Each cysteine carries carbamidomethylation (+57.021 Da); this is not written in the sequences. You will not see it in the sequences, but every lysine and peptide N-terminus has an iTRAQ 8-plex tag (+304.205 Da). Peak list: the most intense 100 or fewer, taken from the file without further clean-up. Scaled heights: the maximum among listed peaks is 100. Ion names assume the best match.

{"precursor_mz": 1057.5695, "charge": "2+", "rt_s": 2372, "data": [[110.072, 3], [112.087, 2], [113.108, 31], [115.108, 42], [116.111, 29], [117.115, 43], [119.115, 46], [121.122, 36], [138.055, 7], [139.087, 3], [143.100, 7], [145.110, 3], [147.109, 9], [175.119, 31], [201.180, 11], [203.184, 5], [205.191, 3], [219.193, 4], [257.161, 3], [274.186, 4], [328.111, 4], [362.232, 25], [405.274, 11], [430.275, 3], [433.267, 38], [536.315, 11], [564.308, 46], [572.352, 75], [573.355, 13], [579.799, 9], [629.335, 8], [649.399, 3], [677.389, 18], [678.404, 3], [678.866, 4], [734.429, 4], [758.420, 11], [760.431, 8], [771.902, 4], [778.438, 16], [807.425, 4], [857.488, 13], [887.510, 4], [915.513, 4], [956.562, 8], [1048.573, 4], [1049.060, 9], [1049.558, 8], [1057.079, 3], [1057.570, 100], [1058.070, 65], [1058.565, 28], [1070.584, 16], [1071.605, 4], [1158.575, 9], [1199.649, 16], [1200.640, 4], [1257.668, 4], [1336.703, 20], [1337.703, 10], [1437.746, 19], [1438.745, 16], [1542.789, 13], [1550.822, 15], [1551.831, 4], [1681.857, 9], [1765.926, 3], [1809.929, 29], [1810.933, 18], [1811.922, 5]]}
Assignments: 175.119 y1 +R; 274.186 y2 +V; 430.275 y4 +GV; 572.352 y6 +AA; 758.420 y8 +AD; 857.488 y9 +V; 956.562 y10 +V; 1070.584 y11 +N; 1199.649 y12 +E; 1336.703 y13 +H; 1437.746 y14 +T; 1550.822 y15 +L; 1681.857 y16 +M; 362.232 b1 +G; 433.267 b2 +A; 564.308 b3 +M; 677.389 b4 +L; 778.438 b5 +T; 915.513 b6 +H; 1158.575 b8 +EN; 1257.668 b9 +V; 629.335 b9++; 678.866 b10++ +V; 1542.789 b12 +AD; 771.902 b12++; 807.425 b13++ +A; 257.161 y2-NH3; 760.431 b5-H2O; 405.274 a2; 536.315 a3; 649.399 a4; 887.510 a6; 1048.573 p-H2O++; 1049.060 p-NH3++; 1057.570 p++; 110.072 imm. H; 112.087 imm. R-NH3; 113.108 tag reporter; 115.108 tag reporter; 116.111 tag reporter; 117.115 tag reporter; 119.115 tag reporter; 121.122 tag reporter; 573.355 y6 M+1; 1049.558 p-NH3++ M+1; 1058.070 p++ M+1; 1058.565 p++ M+2; 1337.703 y13 M+1; 1438.745 y14 M+1; 1551.831 y15 M+1
Candidates, best first: {"GAMLTHENVVADAAGVVR": "99%"}
Modified residues: only the fixed ones
Elemental formula: C83[13C]7H152N27[15N]O28S
Theoretical neutral mass: 2113.1257 Da
Precursor error: -0.6 ppm
Share of listed intensity explained: 87%
Bond coverage: 15 of 17
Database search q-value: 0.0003
Protein match: Long-chain-fatty-acid--CoA ligase (A0A5J6BAJ3)
Residues: 270-287
Organism: Ctenopharyngodon idella

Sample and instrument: Proteins were proteolysed with trypsin. These spectra were measured on Q Exactive.